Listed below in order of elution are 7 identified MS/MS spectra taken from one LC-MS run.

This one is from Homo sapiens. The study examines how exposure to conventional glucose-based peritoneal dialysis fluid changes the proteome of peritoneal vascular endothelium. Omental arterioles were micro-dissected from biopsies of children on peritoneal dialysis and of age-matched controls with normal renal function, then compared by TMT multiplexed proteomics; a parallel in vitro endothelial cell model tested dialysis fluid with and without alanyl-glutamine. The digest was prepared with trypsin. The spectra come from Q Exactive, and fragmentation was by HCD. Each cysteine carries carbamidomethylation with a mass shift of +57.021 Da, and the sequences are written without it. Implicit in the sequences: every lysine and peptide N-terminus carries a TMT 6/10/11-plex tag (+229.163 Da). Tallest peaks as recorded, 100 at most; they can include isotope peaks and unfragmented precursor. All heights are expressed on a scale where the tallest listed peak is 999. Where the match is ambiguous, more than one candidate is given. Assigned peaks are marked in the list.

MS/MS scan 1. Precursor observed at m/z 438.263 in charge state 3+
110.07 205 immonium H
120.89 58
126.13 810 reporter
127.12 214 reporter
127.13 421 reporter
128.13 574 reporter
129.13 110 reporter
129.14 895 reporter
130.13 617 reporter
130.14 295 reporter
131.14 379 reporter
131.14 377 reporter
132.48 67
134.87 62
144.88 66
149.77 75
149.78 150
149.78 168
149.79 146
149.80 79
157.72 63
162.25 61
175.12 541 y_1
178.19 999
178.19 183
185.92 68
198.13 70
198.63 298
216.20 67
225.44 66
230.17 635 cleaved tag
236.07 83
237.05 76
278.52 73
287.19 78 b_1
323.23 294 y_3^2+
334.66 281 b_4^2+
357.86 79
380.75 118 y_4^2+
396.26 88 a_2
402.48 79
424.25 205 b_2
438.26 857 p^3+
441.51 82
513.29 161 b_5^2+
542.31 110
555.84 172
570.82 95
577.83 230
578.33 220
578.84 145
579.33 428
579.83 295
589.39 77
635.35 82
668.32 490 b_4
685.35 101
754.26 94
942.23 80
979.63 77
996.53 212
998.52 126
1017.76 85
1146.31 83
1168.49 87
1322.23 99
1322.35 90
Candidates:
- GHEDKIR (0.98)
Formula: C51[13C]8H99N15[15N]2O16
Protein's organism: Homo sapiens

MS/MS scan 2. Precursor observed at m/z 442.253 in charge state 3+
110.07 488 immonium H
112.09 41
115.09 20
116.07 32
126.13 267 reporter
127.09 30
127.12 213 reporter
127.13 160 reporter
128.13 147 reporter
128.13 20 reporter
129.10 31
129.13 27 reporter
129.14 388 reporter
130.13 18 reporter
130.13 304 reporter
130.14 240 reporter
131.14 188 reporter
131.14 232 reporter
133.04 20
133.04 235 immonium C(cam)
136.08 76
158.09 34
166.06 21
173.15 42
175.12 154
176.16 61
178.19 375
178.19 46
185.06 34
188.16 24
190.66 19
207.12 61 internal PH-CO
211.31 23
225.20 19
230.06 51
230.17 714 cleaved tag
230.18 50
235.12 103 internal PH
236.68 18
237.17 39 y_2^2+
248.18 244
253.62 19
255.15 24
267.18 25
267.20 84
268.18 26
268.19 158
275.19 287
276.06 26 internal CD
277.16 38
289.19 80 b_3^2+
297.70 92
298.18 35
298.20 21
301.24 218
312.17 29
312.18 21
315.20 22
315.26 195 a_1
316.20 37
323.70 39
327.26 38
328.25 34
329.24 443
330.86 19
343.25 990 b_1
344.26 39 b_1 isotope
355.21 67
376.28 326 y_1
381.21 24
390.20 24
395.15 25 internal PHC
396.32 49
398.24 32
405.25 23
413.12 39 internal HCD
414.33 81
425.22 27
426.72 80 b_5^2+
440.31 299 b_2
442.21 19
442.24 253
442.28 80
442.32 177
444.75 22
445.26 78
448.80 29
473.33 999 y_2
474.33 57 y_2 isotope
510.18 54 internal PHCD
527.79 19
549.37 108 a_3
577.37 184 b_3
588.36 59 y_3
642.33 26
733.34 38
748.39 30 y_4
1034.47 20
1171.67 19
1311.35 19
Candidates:
- LPHCDPK (0.98)
Formula: C53[13C]8H99N13[15N]2O15S
Protein's organism: Homo sapiens

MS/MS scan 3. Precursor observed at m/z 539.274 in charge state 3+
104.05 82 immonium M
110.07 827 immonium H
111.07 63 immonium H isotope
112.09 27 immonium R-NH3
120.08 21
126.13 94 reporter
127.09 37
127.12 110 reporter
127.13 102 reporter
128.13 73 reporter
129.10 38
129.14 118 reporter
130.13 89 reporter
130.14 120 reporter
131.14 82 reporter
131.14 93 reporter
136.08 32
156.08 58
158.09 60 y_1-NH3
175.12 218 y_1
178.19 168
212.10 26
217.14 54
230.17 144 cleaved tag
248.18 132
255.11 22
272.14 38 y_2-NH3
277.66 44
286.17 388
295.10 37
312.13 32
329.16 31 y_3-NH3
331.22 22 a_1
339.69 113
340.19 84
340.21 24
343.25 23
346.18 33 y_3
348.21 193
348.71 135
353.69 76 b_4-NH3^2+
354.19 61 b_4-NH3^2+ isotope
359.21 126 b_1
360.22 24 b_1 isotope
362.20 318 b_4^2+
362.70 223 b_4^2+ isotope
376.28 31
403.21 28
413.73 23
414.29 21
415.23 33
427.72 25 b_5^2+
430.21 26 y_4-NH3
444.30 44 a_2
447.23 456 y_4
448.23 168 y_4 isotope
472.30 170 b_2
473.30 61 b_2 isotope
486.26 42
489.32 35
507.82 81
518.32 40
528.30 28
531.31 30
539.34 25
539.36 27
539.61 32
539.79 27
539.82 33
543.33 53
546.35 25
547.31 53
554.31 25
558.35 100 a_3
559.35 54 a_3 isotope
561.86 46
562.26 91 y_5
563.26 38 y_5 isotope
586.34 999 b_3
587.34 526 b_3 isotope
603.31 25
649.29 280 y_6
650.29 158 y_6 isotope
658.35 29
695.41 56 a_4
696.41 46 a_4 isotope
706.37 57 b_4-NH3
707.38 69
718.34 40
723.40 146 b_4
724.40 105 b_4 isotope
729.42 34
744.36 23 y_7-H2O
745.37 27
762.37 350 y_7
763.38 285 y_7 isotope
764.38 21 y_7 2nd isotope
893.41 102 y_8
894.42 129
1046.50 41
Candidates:
- ELNHMLSDTGNR (0.99)
Formula: C63[13C]4H111N20[15N]O23S
Protein's organism: Homo sapiens

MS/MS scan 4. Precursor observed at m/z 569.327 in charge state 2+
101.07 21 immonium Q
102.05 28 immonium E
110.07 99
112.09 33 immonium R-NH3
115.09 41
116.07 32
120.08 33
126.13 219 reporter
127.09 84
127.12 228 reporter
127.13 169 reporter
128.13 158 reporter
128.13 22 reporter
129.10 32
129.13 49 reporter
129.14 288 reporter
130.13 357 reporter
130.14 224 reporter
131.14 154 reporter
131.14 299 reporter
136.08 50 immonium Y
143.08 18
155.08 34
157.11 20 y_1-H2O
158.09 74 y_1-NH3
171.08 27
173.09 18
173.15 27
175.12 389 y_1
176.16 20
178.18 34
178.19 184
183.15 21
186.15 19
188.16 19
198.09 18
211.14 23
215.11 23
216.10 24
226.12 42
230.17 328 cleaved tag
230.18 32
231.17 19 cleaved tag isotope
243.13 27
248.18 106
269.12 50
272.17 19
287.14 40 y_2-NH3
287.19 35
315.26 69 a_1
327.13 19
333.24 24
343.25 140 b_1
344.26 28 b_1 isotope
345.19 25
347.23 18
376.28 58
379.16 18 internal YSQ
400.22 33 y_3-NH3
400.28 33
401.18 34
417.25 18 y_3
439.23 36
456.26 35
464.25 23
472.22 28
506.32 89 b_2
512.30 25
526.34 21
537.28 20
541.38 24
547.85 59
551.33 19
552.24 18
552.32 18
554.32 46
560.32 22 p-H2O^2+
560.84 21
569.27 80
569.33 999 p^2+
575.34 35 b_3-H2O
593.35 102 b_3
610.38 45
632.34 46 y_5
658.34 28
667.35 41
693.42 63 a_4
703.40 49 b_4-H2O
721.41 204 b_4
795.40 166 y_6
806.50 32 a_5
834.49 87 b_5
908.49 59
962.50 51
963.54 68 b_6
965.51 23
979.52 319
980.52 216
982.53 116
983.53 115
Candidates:
- LYSQLER (0.95)
Formula: C48[13C]4H85N12[15N]O15

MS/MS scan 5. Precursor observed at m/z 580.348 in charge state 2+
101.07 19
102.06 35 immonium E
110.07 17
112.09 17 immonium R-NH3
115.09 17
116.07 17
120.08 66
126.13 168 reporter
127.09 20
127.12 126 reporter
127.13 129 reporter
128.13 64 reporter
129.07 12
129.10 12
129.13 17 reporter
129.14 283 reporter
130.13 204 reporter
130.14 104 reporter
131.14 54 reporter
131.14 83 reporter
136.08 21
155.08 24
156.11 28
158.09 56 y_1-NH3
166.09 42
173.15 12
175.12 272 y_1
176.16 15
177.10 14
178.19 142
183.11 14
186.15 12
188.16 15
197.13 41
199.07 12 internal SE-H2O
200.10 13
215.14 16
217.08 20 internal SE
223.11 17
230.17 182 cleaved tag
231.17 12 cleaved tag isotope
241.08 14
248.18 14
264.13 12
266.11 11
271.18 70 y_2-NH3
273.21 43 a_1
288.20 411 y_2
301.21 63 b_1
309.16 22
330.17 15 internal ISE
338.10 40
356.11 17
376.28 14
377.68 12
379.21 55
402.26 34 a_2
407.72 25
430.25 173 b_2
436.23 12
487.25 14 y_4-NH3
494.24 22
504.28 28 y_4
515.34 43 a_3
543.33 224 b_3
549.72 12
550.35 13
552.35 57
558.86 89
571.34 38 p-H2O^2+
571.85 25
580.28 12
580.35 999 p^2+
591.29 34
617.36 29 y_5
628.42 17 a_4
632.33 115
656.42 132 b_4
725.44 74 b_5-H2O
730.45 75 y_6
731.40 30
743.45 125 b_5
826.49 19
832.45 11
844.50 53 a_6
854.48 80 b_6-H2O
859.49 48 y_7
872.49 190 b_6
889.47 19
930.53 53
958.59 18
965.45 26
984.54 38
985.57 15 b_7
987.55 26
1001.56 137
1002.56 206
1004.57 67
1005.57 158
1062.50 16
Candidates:
- AEIISEIR (0.99)
Formula: C48[13C]4H91N12[15N]O16
Protein's organism: Homo sapiens

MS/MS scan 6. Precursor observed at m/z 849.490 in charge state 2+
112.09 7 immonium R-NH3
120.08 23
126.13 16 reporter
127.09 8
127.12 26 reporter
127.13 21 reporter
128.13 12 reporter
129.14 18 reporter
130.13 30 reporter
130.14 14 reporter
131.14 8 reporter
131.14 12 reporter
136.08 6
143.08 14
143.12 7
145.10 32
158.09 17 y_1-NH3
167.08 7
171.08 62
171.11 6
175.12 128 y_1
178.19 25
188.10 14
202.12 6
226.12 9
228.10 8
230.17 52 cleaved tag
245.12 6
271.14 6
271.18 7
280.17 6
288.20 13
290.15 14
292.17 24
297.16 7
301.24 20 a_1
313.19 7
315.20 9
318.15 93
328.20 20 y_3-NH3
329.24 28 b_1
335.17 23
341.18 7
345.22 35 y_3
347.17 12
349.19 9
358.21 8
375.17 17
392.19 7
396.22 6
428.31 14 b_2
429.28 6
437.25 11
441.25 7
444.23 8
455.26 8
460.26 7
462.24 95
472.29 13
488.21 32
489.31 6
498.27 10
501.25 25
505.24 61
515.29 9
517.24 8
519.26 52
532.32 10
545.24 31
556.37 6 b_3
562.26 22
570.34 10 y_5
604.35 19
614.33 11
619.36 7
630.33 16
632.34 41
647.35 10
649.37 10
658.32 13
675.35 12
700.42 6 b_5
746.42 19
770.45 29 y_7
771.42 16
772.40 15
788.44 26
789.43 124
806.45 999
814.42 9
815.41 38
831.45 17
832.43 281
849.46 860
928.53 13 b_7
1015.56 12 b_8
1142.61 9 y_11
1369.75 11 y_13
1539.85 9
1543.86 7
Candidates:
- VVQGSLDSLPQAVR (0.90)
Formula: C71[13C]4H129N20[15N]O23
Protein's organism: Homo sapiens

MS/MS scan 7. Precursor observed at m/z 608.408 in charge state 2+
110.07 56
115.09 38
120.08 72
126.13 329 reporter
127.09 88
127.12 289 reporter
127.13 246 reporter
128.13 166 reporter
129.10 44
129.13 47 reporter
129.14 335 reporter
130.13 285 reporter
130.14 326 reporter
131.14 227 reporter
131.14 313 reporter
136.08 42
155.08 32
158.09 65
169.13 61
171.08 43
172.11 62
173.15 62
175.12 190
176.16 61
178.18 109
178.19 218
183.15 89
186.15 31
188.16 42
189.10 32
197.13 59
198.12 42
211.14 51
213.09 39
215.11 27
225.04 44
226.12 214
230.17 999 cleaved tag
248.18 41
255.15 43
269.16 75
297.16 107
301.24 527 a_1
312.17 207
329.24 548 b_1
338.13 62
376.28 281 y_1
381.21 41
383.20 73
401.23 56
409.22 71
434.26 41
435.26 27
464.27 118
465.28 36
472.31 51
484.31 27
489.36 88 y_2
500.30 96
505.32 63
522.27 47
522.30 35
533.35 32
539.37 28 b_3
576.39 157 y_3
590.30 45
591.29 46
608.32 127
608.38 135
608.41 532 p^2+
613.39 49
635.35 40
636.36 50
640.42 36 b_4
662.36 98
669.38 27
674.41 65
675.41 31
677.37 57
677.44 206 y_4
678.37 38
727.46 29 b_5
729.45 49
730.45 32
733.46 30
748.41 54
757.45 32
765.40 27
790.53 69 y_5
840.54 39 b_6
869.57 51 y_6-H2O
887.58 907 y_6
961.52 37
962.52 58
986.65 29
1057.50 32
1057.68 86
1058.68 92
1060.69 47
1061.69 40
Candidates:
- VPLTSLK (0.99)
Formula: C51[13C]8H104N10[15N]2O14
Protein's organism: Homo sapiens